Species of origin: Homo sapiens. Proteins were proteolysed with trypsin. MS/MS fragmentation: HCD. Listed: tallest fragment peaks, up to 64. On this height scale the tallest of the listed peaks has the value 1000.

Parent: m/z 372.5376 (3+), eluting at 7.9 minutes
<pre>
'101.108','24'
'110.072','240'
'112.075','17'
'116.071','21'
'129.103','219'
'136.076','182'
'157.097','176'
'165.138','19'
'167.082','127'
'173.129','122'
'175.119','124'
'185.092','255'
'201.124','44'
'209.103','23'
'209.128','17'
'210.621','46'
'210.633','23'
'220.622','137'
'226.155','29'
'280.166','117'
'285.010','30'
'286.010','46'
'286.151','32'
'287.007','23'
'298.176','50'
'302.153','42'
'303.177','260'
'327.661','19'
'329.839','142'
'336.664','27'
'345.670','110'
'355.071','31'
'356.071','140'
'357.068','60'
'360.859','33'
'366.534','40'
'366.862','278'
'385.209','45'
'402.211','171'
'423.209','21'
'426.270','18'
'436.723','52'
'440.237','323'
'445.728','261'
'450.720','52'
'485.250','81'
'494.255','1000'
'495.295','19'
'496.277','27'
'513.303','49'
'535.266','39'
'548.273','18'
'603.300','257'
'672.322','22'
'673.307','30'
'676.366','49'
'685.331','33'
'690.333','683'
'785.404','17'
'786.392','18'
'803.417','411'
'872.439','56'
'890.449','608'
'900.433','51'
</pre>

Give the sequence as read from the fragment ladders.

The uncharged mass of the precursor at m/z 372.5376 (3+) is 1114.591 Da.

y series, read from the C-terminus, beginning at water plus a proton (19.018):
y1 175.119: +156.101 = R
y2 303.177: +128.058 = Q
y3 440.237: +137.060 = H
y4 603.300: +163.063 = Y
y5 690.333: +87.033 = S
y6 803.417: +113.084 = L/I
y7 890.449: +87.032 = S
Delta (MH+ - last y): 225.15 = a gap (could be K + P, in either order)

b fragments, read from the N-terminus, starting with one proton (1.007):
b2 226.155: +225.148 = a gap (could be K + P, in either order)
b4 426.270: +200.115 = a gap (could be L/I + S, or T + V, in either order)
b5 513.303: +87.033 = S
b6 676.366: +163.063 = Y
The gap from the last b ion to the whole peptide (MH+, less water) is 421.22, which corresponds to an unassigned stretch

Reading, N- to C-terminus: <gap 225.148>SLSYHQR (unresolved stretches are given as masses). Mass does not tell L from I, so L stands for either.

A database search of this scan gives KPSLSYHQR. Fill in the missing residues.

225.148 = KP (calculated 225.148)
The peptide's calculated mass is 1114.588 Da.

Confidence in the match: 0.99
Peak assignments:
101.11 → a1
110.07 → imm H
136.08 → imm Y
157.10 → b3^2
167.08 → internal-PS-H2O
173.13 → internal-SL-CO
175.12 → y1
185.09 → internal-PS
201.12 → internal-SL
209.13 → b2-NH3
220.62 → y3^2
226.16 → b2
280.17 → internal-PSL-H2O
286.15 → y2-NH3
298.18 → internal-PSL
302.15 → y4^2
303.18 → y2
329.84 → y8^3
336.66 → y5-H2O^2
345.67 → y5^2
366.53 → parent-H2O^3
366.86 → parent-NH3^3
385.21 → internal-PSLS
402.21 → y6^2
423.21 → y3-NH3
426.27 → b4
436.72 → y7-H2O^2
440.24 → y3
445.73 → y7^2
485.25 → y8-H2O^2
494.26 → y8^2
495.30 → b5-H2O
496.28 → b5-NH3
513.30 → b5
548.27 → internal-PSLSY
603.30 → y4
672.32 → y5-H2O
673.31 → y5-NH3
676.37 → b6
685.33 → internal-PSLSYH
690.33 → y5
785.40 → y6-H2O
786.39 → y6-NH3
803.42 → y6
872.44 → y7-H2O
890.45 → y7